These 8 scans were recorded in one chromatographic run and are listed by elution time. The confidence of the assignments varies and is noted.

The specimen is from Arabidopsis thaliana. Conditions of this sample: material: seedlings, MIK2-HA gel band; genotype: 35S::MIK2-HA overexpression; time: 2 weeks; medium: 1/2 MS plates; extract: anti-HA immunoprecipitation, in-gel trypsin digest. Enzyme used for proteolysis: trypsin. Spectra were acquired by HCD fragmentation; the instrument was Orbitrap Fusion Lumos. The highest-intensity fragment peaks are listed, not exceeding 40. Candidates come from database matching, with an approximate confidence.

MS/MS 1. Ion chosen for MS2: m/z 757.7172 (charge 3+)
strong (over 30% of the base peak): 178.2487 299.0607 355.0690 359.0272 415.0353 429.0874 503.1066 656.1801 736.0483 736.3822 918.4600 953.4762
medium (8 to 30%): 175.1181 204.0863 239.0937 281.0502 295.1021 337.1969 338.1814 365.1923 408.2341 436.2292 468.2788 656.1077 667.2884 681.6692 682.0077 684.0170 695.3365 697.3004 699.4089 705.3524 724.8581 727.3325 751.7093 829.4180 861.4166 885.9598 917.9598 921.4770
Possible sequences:
#1 GVAHALSYM(+15.99)HHDRSPAIVHR isolated at M+1: 85%
Precursor neutral mass: 2270.130 Da (M+1 peak)
Annotated peaks: {"175.12": "y1", "468.28": "y8++", "861.42": "y14++", "917.96": "y15++", "953.48": "y16++", "681.67": "y17+++", "705.35": "y18+++", "365.19": "b4", "436.23": "b5", "829.42": "y14-CH4SO++", "885.96": "y15-CH4SO++", "921.48": "y16-CH4SO++", "337.20": "a4", "408.23": "a5", "736.05": "p-CH4SO+++", "751.71": "p-NH3+++", "682.01": "y17+++ isotope", "736.38": "p-CH4SO+++ isotope", "918.46": "y15++ isotope"}

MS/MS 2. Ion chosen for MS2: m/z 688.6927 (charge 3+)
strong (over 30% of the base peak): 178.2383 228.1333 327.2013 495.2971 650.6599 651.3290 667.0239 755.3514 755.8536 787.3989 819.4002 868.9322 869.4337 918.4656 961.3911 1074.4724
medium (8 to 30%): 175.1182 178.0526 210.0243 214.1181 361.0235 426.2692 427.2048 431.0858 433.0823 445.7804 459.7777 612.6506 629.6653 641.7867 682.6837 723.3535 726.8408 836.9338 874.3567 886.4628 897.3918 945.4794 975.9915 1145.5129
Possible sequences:
#1 INVVKGVAHALSYM(+15.99)HHDR isolated at M+1: 95%
Precursor neutral mass: 2063.056 Da (M+1 peak)
Annotated peaks: {"175.12": "y1", "427.20": "y3", "874.36": "y6", "961.39": "y7", "1074.47": "y8", "1145.51": "y9", "641.79": "y10++", "726.84": "y12++", "755.35": "y13++", "819.40": "y14++", "868.93": "y15++", "918.47": "y16++", "612.65": "y16+++", "650.66": "y17+++", "228.13": "b2", "327.20": "b3", "426.27": "b4", "459.78": "b9++", "495.30": "b10++", "897.39": "y7-CH4SO", "723.35": "y13-CH4SO++", "787.40": "y14-CH4SO++", "836.93": "y15-CH4SO++", "886.46": "y16-CH4SO++", "667.02": "p-CH4SO+++", "682.68": "p-NH3+++", "214.12": "internal NV", "755.85": "y13++ isotope", "869.43": "y15++ isotope"}

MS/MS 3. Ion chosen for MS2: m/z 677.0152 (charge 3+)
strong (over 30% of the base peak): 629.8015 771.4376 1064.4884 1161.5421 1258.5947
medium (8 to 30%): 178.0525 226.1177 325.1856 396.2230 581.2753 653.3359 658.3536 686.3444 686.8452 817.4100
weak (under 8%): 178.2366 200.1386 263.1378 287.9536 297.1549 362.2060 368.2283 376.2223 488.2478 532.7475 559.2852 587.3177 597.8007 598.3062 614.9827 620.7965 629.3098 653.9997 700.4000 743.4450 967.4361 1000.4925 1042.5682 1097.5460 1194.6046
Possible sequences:
#1 APQVYVLPPPEEEM(+15.99)TK(+57.02)K: 20%
#2 APQVYVLPPPEEE(+57.02)M(+15.99)TKK: 15%
#3 APQVYVLPPPEE(+57.02)EM(+15.99)TKK: 15%
#4 APQVYVLPPPE(+57.02)EEM(+15.99)TKK: 15%
The peaks do not settle the modification site.
Precursor neutral mass: 2028.024 Da
Annotated peaks for the first candidate: {"967.44": "y7", "1064.49": "y8", "532.75": "y8++", "1161.54": "y9", "581.28": "y9++", "1258.59": "y10", "629.80": "y10++", "686.34": "y11++", "817.41": "y13++", "653.34": "y16+++", "297.15": "b3", "396.22": "b4", "559.29": "b5", "658.35": "b6", "771.44": "b7", "1000.49": "y8-CH4SO", "1097.55": "y9-CH4SO", "1194.60": "y10-CH4SO", "597.80": "y10-CH4SO++", "620.80": "y10-H2O++", "368.23": "a4", "743.45": "a7", "226.12": "internal PQ", "263.14": "internal VY", "325.19": "internal PQV", "362.21": "internal VYV", "376.22": "internal YVL", "488.25": "internal PQVY", "587.32": "internal PQVYV", "700.40": "internal PQVYVL", "598.31": "y10-CH4SO++ isotope", "686.85": "y11++ isotope"}

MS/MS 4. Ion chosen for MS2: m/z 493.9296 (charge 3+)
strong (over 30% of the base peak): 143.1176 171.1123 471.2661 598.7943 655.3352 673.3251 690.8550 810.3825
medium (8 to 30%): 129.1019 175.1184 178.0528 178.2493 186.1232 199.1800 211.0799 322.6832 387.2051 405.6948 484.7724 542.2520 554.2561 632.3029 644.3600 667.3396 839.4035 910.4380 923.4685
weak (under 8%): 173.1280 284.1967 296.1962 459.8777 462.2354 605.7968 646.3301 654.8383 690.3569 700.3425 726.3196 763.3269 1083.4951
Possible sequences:
#1 VALLC(+57.02)LHSDPQAR: 99%
Precursor neutral mass: 1478.767 Da
Annotated peaks: {"175.12": "y1", "471.27": "y4", "673.33": "y6", "810.38": "y7", "405.69": "y7++", "923.47": "y8", "462.24": "y8++", "1083.50": "y9", "542.25": "y9++", "598.79": "y10++", "655.34": "y11++", "690.86": "y12++", "171.11": "b2", "284.20": "b3", "646.33": "y11-H2O++", "143.12": "a2", "387.21": "internal LLC(+57.02)"}

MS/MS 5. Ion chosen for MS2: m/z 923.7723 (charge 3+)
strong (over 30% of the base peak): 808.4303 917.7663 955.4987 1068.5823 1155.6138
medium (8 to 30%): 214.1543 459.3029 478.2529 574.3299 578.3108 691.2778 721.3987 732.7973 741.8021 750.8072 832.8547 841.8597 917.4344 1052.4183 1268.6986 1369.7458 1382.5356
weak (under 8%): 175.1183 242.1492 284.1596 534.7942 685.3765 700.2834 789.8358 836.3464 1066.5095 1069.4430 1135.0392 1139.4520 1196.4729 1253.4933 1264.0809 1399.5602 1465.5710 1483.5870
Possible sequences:
#1 QIEEHTDSESGGETLSIFSFDGKVR isolated at M+1: 99%
Precursor neutral mass: 2768.295 Da (M+1 peak)
Annotated peaks: {"175.12": "y1", "459.30": "y4", "574.33": "y5", "721.40": "y6", "808.43": "y7", "955.50": "y8", "478.25": "y8++", "1068.58": "y9", "534.79": "y9++", "1155.61": "y10", "578.31": "y10++", "1268.70": "y11", "1369.75": "y12", "685.38": "y12++", "1066.51": "y20++", "1135.04": "y21++", "1264.08": "y23++", "242.15": "b2", "1069.44": "b9", "1399.56": "b13", "700.28": "b13++", "750.81": "b14++", "836.35": "b7-NH3", "1052.42": "b9-NH3", "1139.45": "b10-NH3", "1196.47": "b11-NH3", "1253.49": "b12-NH3", "1382.54": "b13-NH3", "691.28": "b13-H2O++", "1483.59": "b14-NH3", "741.80": "b14-H2O++", "841.86": "b16-H2O++", "214.15": "a2", "917.43": "p-H2O+++", "917.77": "p-NH3+++"}

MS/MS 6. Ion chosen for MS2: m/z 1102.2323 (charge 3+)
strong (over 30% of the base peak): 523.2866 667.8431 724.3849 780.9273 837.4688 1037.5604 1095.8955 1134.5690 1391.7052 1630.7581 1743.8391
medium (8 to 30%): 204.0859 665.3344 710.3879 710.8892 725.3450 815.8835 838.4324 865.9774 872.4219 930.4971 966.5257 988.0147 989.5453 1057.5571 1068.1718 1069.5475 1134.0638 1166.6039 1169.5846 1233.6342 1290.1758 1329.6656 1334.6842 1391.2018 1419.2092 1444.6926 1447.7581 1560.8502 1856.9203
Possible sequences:
#1 SPAIVHRDISSGNILLGEDYEAKISDFGTAK isolated at M+1: 90%
Precursor neutral mass: 3303.675 Da (M+1 peak)
Annotated peaks: {"523.29": "y5", "725.35": "y7", "838.43": "y8", "966.53": "y9", "1037.56": "y10", "1166.60": "y11", "1329.67": "y12", "665.33": "y12++", "1444.69": "y13", "1630.76": "y15", "815.88": "y15++", "1743.84": "y16", "872.42": "y16++", "1856.92": "y17", "989.55": "b9", "1334.68": "b13", "667.84": "b13++", "1447.76": "b14", "724.38": "b14++", "1560.85": "b15", "780.93": "b15++", "837.47": "b16++", "865.98": "b17++", "930.50": "b18++", "988.01": "b19++", "1069.55": "b20++", "1134.06": "b21++", "1169.58": "b22++", "1233.63": "b23++", "1290.18": "b24++", "1391.20": "b26++", "1095.90": "p-H2O+++", "1134.57": "b21++ isotope", "1391.71": "b26++ isotope"}

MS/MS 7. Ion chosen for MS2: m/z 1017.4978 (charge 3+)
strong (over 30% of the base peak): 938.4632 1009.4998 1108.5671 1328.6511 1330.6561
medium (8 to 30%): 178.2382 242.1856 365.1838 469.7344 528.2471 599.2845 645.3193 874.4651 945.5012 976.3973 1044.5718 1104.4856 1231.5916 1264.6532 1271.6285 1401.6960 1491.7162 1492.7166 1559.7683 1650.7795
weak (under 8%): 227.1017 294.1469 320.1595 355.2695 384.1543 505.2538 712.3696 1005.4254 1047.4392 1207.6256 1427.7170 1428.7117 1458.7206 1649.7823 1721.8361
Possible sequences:
#1 LLKPDSSNW(+31.99)SAVAGTYGYVAPELAYAM(+15.99)K: 80%
Precursor neutral mass: 3049.472 Da
Annotated peaks: {"294.15": "y2", "365.18": "y3", "528.25": "y4", "599.28": "y5", "712.37": "y6", "938.46": "y8", "469.73": "y8++", "1009.50": "y9", "505.25": "y9++", "1108.57": "y10", "1271.63": "y11", "1328.65": "y12", "1491.72": "y13", "1649.78": "y15", "355.27": "b3", "1231.59": "b11", "1330.66": "b12", "1401.70": "b13", "1458.72": "b14", "1559.77": "b15", "874.47": "y8-CH4SO", "945.50": "y9-CH4SO", "1044.57": "y10-CH4SO", "1207.63": "y11-CH4SO", "1264.65": "y12-CH4SO", "1427.72": "y13-CH4SO", "227.10": "internal PE", "242.19": "internal LK", "320.16": "internal GYV", "384.15": "internal YGY", "645.32": "internal PELAYA", "1428.71": "y13-CH4SO isotope", "1492.72": "y13 isotope", "1650.78": "y15 isotope"}

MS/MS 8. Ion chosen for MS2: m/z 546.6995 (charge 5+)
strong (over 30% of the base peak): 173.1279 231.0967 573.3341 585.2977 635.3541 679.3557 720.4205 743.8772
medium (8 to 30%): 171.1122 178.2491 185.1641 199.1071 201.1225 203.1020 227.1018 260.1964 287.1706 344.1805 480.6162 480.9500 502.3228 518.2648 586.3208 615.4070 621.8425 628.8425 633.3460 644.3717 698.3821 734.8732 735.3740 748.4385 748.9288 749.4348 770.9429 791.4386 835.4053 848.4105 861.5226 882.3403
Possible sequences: no reliable match
Precursor neutral mass: 2728.461 Da